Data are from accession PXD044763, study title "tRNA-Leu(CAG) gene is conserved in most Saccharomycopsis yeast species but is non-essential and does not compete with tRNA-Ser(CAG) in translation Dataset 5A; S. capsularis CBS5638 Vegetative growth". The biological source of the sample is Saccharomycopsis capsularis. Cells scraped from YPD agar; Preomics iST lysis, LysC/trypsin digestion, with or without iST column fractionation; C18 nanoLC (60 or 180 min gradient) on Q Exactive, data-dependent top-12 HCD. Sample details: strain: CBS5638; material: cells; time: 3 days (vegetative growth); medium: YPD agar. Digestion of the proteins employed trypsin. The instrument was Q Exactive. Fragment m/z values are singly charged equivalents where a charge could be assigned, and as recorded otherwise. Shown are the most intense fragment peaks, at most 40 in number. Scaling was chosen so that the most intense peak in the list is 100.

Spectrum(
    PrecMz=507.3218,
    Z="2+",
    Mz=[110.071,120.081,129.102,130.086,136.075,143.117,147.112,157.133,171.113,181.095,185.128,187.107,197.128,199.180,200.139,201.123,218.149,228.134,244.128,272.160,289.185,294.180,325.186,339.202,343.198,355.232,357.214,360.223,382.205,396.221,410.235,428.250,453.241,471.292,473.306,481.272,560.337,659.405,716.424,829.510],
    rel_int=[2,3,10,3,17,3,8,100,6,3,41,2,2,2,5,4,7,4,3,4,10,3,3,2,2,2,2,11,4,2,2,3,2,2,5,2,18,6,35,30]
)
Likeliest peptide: AILGVSLAAAK
Confidence: confident, 99%
Modified residues: none
Chemical formula: C46H84N12O13
Calculated monoisotopic mass: 1012.6281 Da
Error: +1.0 ppm
Share of listed intensity explained: 84%
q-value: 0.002
Measured neutral mass: 1012.629 Da
Stretches of unproven order: A1-I2
Explained peaks: {"129.102": "y1-18", "130.086": "y1-17", "143.117": "internal LG-28", "147.112": "y1", "157.133": "a2", "171.113": "internal LG", "185.128": "b2", "187.107": "internal VS", "200.139": "y2-18", "201.123": "y2-17", "218.149": "y2", "244.128": "internal GVS", "272.160": "y3-17", "289.185": "y3", "343.198": "y4-17", "355.232": "b4", "357.214": "internal LGVS", "360.223": "y4", "473.306": "y5", "560.337": "y6", "659.405": "y7", "716.424": "y8", "829.510": "y9"}